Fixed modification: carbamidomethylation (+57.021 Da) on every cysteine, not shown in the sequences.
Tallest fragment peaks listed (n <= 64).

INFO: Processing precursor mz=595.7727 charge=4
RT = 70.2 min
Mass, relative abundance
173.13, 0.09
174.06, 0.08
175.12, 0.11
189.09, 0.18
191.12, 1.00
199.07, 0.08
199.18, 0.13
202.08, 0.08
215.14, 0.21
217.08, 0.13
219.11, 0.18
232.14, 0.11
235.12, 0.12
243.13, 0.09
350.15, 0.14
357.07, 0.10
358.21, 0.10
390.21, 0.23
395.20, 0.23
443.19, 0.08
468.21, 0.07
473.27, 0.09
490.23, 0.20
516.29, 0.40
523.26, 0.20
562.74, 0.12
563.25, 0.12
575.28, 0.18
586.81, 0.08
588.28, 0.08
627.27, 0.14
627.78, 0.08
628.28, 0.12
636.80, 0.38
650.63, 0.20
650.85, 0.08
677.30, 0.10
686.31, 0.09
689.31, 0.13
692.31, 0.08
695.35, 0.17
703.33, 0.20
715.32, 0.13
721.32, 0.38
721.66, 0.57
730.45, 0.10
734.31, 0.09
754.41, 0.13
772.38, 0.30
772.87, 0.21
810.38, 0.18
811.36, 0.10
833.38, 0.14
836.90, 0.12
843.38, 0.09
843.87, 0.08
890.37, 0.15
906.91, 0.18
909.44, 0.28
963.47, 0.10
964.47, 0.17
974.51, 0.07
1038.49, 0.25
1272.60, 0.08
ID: AFPDHFTYEPHEVDATQGYR
Conf.: high
Other candidates: nothing close
Modified residues: none
Formula: C108H146N28O34
Precursor error: +2.5 ppm
Share of listed intensity explained: 49%
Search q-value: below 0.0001
Order not fixed by the main ion series: A1-F2, P3-D4, T7-E9, A15-T16, G18-Y19
Ions assigned: 175.12 y1+, 191.12 a2+, 219.11 b2+, 235.12 internal PH, 350.15 internal PDH, 395.20 y3+, 523.26 y4+, 588.28 y10++, 628.28 y11-NH3++, 636.80 y11++, 650.63 y16+++, 692.31 y12-H2O++, 695.35 y6+, 715.32 b6+, 721.32 y18+++, 721.66 y18+++ 13C, 810.38 y7+, 833.38 y14++, 906.91 y15++, 909.44 y8+, 1038.49 y9+, 1272.60 y11+

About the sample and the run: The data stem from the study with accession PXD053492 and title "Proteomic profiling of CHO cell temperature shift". Biological source: Cricetulus griseus. Sample conditions: strain: CHO-K1 (monoclonal antibody producing); material: cells; medium: SFM-II; treatment: 37 °C (no shift). Protease used: trypsin. Tandem mass spectra were obtained on Orbitrap Eclipse by means of HCD fragmentation.